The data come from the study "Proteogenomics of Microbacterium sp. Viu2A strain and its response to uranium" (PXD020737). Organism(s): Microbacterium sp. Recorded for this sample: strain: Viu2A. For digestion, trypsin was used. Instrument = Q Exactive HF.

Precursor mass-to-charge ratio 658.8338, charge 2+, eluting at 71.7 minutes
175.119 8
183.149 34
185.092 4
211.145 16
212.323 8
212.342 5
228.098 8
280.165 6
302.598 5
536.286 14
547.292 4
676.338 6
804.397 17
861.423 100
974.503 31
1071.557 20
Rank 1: GTSPLGGAESWVR, 99%
Molecular formula: C57H89N17O19 | Monoisotopic mass: 1315.6521 Da | Matched intensity: 92% | Bond coverage: 7 of 12 | Protein match: Leucine--tRNA ligase (leuS, A0A4Y4B777) | Order not fixed by the main ion series: G1-S3, G7-A8, S10-V12
Fragment ions:
175.119 8 y1
183.149 34 int PL-CO
185.092 4 int SP
211.145 16 int PL
212.323 8 none
212.342 5 none
228.098 8 b3-H2O
280.165 6 none
302.598 5 none
536.286 14 y10(2+)
547.292 4 y4
676.338 6 y5
804.397 17 y7
861.423 100 y8
974.503 31 y9
1071.557 20 y10